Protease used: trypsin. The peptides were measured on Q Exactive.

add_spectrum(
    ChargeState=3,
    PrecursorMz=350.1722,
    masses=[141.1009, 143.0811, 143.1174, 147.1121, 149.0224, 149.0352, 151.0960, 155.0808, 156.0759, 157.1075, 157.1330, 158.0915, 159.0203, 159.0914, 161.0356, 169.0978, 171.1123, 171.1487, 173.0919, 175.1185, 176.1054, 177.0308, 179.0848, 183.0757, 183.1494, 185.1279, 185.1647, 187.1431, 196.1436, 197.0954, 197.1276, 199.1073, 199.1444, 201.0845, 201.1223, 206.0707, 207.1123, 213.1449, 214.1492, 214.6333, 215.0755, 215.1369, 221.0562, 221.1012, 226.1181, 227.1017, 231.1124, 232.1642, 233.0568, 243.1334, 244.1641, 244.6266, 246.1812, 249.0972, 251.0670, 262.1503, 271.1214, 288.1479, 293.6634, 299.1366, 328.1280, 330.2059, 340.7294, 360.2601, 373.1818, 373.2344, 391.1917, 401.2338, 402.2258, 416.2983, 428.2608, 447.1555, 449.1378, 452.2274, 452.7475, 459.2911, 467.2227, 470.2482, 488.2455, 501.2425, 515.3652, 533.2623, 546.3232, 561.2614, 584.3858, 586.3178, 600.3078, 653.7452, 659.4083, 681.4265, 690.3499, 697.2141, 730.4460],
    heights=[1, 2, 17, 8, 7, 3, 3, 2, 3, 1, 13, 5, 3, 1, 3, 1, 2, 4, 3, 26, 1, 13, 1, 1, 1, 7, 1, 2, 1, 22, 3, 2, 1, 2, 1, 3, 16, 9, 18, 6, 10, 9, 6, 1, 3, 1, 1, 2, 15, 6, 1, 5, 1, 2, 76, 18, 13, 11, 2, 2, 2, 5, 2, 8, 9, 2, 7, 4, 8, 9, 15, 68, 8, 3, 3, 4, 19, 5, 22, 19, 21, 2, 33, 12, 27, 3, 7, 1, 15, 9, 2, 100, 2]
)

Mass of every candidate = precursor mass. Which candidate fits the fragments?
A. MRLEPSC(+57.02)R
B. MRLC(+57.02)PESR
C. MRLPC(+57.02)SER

B; MRLC(+57.02)PESR. The counts of b and y ions that match are 4 for A, 9 for B and 6 for C.

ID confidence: 99%
Peak labels:
y1-H2O	157.11
y1-NH3	158.09
y1	175.12
b3 2+	201.12
y4 2+	244.63
y2	262.15
b2-NH3	271.12
b2	288.15
y3-H2O	373.18
a3	373.23
y3	391.19
b3	401.23
y4	488.25
b4	561.26